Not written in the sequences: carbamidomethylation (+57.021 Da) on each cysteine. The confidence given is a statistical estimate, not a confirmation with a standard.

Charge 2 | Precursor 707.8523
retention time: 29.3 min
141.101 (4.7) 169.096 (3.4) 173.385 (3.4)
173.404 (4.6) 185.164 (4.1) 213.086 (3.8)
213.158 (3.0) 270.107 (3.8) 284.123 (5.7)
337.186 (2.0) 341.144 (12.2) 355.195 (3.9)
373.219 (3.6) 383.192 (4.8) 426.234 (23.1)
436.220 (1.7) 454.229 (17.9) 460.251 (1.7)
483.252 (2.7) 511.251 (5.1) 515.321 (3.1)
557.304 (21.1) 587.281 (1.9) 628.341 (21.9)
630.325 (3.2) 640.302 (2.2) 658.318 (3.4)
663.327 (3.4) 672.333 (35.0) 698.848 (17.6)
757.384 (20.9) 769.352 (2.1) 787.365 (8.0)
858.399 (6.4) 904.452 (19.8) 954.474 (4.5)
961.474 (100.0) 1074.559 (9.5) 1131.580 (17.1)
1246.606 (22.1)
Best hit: APDGIGFEAPSPTR 99%
Mods: none
Molecular formula: C62H95N17O21
Monoisotopic mass: 1413.6888 Da
Intensity explained: 93%
Cleavages seen: 11 of 13
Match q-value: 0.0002
Protein match: Large ribosomal subunit protein uL6 (rplF, A0A0D8FYR3)
Residues: 118-131
Organism: Ferrimicrobium acidiphilum
Observed mass: 1413.690 Da
Peak assignments: 141.101 is a2; 169.096 is b2; 213.086 is internal-PD; 270.107 is internal-PDG; 284.123 is b3; 341.144 is b4; 373.219 is y3; 383.192 is internal-PDGI; 426.234 is a5; 436.220 is b5-18; 454.229 is b5; 460.251 is y4; 483.252 is a6; 511.251 is b6; 557.304 is y5; 587.281 is internal-PDGIGF; 628.341 is y6; 630.325 is a7; 658.318 is b7; 663.327 is y13-18^2; 672.333 is y13^2; 698.848 is prec-18^2; 757.384 is y7; 769.352 is b8-18; 787.365 is b8; 858.399 is b9; 904.452 is y8; 961.474 is y9; 1074.559 is y10; 1131.580 is y11; 1246.606 is y12

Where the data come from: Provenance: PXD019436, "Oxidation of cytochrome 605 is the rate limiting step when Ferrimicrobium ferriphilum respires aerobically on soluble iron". Source organism: Ferrimicrobium acidiphilum DSM 19497. The sample: run type: fraction series; strain: DSM 19497; material: cells; fraction: basic reverse phase fraction 07. Digestion of the proteins employed trypsin. Fragmentation: HCD; instrument: Orbitrap Fusion.